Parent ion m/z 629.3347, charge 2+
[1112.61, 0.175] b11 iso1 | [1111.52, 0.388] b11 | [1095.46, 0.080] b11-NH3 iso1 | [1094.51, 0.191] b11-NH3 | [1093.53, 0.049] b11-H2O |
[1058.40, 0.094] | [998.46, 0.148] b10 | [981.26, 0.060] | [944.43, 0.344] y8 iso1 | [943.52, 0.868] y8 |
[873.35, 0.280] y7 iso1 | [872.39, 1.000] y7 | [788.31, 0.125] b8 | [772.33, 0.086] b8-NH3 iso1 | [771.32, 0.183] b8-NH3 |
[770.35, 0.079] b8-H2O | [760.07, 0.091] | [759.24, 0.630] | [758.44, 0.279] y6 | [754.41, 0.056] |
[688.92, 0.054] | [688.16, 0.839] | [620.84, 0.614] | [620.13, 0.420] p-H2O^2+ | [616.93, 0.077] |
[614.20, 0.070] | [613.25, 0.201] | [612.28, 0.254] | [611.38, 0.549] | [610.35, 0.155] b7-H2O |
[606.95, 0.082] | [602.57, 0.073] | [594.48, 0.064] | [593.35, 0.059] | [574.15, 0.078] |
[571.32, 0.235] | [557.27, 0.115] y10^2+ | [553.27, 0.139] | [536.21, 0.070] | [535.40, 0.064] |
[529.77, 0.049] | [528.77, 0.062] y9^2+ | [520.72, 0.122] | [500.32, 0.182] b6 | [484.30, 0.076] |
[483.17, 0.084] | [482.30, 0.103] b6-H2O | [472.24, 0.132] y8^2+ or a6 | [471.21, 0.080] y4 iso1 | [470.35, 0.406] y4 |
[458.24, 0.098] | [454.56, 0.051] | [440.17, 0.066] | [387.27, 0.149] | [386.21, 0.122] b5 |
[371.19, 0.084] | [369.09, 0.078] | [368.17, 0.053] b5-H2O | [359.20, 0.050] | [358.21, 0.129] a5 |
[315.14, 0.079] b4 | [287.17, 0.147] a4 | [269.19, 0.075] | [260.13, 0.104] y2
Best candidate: GSGIANQC[Carbamidomethyl]PIIK (high)
Modifications: carbamidomethylation on C8; Monoisotopic mass: 1256.6547 Da; Intensity explained: 55%; Protein: 33 kDa subunit of oxygen evolving system of photosystem II (KP509_13G017600, A0A8T2TH01); Organism: Ceratopteris richardii

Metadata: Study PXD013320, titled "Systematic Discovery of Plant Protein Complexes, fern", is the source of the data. Source organism: Ceratopteris richardii. Recorded for this sample: run type: fraction series; material: frond extract; extract: native extract, size exclusion chromatography. The proteins underwent trypsin digestion. Instrument for these spectra: Orbitrap Fusion. Fragments were measured at unit resolution, so match them within 0.5 m/z.